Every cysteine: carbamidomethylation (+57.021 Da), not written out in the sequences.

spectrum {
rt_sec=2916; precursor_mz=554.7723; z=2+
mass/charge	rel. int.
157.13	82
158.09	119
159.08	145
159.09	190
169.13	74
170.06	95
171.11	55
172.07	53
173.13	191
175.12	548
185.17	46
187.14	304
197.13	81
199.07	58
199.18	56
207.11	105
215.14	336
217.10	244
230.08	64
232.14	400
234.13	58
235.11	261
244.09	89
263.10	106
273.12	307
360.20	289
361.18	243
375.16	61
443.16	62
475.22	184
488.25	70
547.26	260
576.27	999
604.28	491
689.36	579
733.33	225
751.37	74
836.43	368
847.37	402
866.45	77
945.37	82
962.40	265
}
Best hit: TGNFITDNAR [0.99]
PTMs: none
Theoretical neutral mass: 1107.5309 Da
Error: -0.8 ppm
Explained intensity: 50%
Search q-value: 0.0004
Protein: protein-disulfide reductase (THAPSDRAFT_25128, B8LCI0)
Protein positions: 129-138
Precursor neutral mass: 1107.530 Da
Order not shown by the fragments: T1-G2, N8-A9
Annotated peaks: 158.09 y1-NH3, 159.08 b2, 172.07 internal GN, 175.12 y1, 187.14 internal IT-CO, 197.13 internal IT-H2O, 215.14 internal IT, 230.08 internal DN, 273.12 b3, 360.20 y3, 475.22 y4, 576.27 y5, 689.36 y6, 836.43 y7

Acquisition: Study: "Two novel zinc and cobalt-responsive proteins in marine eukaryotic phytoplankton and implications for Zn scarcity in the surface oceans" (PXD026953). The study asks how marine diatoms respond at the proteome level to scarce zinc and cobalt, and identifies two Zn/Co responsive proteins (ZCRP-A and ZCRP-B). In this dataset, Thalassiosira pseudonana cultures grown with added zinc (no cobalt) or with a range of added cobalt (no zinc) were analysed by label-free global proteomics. Recorded for this sample: organism: Thalassiosira pseudonana; strain: CCMP1335; material: whole cells; treatment: cobalt added (no zinc); time: log phase; medium: EDTA-buffered trace metal seawater medium. The protein sample was treated with trypsin for digestion. The measurements were made on Q Exactive.